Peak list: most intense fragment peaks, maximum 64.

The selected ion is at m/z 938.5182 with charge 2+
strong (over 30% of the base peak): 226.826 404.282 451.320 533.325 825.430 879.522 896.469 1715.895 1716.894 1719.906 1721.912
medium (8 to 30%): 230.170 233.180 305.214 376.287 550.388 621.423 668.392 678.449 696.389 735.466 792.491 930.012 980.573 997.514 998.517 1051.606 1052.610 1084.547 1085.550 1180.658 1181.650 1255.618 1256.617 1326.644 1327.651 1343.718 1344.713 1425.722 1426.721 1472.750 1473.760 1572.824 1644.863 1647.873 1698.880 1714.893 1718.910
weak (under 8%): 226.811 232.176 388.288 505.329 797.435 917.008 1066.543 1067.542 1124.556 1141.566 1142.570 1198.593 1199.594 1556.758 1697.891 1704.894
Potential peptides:
1. (tmtpro)-VEYEATSGGGAVK(tmtpro) (0.99)
Share of listed intensity explained: 58% | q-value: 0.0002 | From protein: Nucleoid-associated protein Bd3732 (Bd3732, Q6MH31) | Residues: 32-44 | Species: Bdellovibrio bacteriovorus | Measured neutral mass: 1875.022 Da
Explained peaks:
451.320: y1
550.388: y2
621.423: y3
678.449: y4
735.466: y5
792.491: y6
879.522: y7
980.573: y8
1051.606: y9
1180.658: y10
1343.718: y11
1472.750: y12
404.282: b1
533.325: b2
696.389: b3
825.430: b4
896.469: b5
997.514: b6
1084.547: b7
1141.566: b8
1198.593: b9
1255.618: b10
1326.644: b11
1425.722: b12
1066.543: b7-H2O
376.287: a1
505.329: a2
668.392: a3
797.435: a4
930.012: p-NH3 2+
305.214: cleaved tag
998.517: b6 isotope
1052.610: y9 isotope
1067.542: b7-H2O isotope
1085.550: b7 isotope
1199.594: b9 isotope
1256.617: b10 isotope
1473.760: y12 isotope

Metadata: Organism of origin: Bdellovibrio bacteriovorus HD100. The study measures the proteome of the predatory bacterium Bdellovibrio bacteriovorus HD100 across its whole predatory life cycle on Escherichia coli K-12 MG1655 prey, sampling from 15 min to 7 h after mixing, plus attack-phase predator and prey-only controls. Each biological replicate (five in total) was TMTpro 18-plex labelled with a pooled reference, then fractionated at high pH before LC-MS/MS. Recorded for this sample: strain: HD100 and K-12 MG1655; material: cell pellet; genotype: wild type; medium: Ca/HEPES buffer. Proteins were subjected to digestion with trypsin. Measurements were performed with Orbitrap Fusion Lumos as the instrument.